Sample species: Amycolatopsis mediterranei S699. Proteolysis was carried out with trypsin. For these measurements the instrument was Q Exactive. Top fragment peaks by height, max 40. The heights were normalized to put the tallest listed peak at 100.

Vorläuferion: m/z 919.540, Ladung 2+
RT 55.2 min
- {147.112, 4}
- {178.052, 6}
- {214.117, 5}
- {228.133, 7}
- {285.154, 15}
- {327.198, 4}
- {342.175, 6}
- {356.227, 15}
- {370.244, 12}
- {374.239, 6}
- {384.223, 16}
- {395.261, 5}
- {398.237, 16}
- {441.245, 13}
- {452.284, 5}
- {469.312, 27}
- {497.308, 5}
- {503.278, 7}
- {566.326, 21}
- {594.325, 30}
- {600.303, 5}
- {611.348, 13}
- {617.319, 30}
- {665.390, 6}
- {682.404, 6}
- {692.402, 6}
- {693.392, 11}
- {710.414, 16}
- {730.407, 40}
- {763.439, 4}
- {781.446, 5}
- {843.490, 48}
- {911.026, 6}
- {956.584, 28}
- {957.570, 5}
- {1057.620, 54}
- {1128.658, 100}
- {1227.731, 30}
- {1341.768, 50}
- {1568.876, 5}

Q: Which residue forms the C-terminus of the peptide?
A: K, lysine.

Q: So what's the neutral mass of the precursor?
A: Using (m/z − 1.00728) × 2, the mass is 1837.065 Da.

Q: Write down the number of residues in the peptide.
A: Peptide length = 18 residues.

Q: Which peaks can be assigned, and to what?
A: 147.11 is y1 +K, 374.24 is y3 +QV, 503.28 is y4 +E, 617.32 is y5 +N, 730.41 is y6 +L, 843.49 is y7 +I, 956.58 is y8 +I, 1057.62 is y9 +T, 1128.66 is y10 +A, 1227.73 is y11 +V, 1341.77 is y12 +N, 1568.88 is y15 +GGL, 327.20 is b4, 384.22 is b5 +G, 497.31 is b6 +L, 611.35 is b7 +N, 710.41 is b8 +V, 781.45 is b9 +A, 356.23 is y3-H2O, 600.30 is y5-NH3, 594.33 is b7-NH3, 692.40 is b8-H2O, 693.39 is b8-NH3, 763.44 is b9-H2O, 469.31 is a6, 911.03 is precursor-NH3^2, 214.12 is NV internal, 228.13 is LN internal, 285.15 is GLN internal, 342.18 is GGLN internal, 398.24 is LNVA internal

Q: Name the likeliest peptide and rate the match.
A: VGLGGLNVATIILNEQVK
Confidence: 99%

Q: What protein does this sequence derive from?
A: Secreted protein (RAM_03835, A0A9R0NRF1), residues 162 to 179.

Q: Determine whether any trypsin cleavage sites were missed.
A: None present.